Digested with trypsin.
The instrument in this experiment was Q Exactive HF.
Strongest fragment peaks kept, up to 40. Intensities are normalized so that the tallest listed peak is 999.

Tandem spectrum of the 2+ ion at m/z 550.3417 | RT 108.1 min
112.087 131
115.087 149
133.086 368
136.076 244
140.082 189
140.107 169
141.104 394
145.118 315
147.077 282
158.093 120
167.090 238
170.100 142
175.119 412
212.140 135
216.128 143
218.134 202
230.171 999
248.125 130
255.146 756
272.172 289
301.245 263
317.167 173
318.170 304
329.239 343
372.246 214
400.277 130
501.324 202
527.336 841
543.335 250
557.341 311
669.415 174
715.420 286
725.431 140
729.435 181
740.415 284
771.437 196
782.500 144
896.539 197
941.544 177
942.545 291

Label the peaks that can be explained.
112.09 (Imm-R-NH3); 158.09 (y1-NH3+); 175.12 (y1+); 230.17 (intact tag); 255.15 (y2-NH3+); 272.17 (y2+); 301.25 (a1+); 329.24 (b1+); 543.34 (b3+); 557.34 (y5+); 729.44 (b5+); 771.44 (y7+)

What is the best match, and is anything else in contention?
[TMT6plex]-VVDVSVPR [0.99]

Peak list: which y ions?
y1, y2, y5 and y7.

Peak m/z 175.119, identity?
The m/z 175.119 peak is y1+, meaning the last residue (R), charge 1+.